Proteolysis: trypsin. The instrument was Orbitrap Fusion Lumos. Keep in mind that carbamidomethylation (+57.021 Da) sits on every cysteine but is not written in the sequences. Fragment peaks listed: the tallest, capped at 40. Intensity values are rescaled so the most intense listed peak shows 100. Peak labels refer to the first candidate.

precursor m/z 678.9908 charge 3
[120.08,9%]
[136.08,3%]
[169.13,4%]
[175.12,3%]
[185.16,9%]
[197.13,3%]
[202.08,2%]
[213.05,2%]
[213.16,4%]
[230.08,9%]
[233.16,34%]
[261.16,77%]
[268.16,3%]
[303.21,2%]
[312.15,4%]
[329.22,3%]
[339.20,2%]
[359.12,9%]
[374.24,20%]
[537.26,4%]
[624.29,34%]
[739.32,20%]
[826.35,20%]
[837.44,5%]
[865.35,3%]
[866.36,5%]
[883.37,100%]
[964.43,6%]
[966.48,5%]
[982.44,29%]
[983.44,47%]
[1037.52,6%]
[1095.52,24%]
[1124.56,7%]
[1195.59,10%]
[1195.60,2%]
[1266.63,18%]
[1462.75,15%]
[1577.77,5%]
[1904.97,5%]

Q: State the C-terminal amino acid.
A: That is arginine (R).

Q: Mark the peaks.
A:
imm Y 136.08
y1 175.12
a2 202.08
b2-NH3 213.05
b2 230.08
y2 303.21
b3 359.12
y6 837.44
y7 966.48
y8 1037.52
y9 1124.56
y10 1195.60
y11 1266.63
y13 1462.75
y14 1577.77

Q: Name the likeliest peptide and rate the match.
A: NDEVDPVAASAEYELEKR
How sure: 99%

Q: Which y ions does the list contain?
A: y1, y2, y6, y7, y8, y9, y10, y11, y13 and y14.

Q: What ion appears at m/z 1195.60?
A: The peak at m/z 1195.60 is assigned to y10, which represents the last 10 residues (ASAEYELEKR), charge 1+.